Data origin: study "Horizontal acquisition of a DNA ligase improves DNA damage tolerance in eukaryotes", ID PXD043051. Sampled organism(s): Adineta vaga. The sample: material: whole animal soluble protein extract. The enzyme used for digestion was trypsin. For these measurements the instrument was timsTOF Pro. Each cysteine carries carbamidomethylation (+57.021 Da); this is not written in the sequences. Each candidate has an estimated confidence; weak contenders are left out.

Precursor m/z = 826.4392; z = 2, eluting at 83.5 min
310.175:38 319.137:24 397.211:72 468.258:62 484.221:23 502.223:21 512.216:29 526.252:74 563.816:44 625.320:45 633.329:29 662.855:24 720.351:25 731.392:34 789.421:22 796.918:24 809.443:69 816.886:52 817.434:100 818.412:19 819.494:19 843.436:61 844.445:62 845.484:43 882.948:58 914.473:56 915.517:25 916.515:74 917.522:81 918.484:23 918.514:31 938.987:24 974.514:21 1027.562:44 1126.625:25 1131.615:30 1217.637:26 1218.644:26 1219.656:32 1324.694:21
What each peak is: y2 (310.18), y3 (397.21), y4 (526.25), y5 (625.32), y7 (809.44), b4 (468.26), b7 (843.44), b8 (914.47), b9 (1027.56), b10 (1126.63), b10^2 (563.82), b12-H2O (1324.69), b12-H2O^2 (662.86), precursor-H2O^2 (817.43), b7+i (844.45)
ID: RPVDFIDALVESYK (0.99)
PTMs: none | Molecular formula: C76H118N18O23 | Calculated monoisotopic mass: 1650.8617 Da | Precursor mass error: +1.3 ppm | Matched intensity: 49% | Bonds covered: 7 of 13 | Residues whose order the peaks leave open: R1-D4, F5-D7, Y13-K14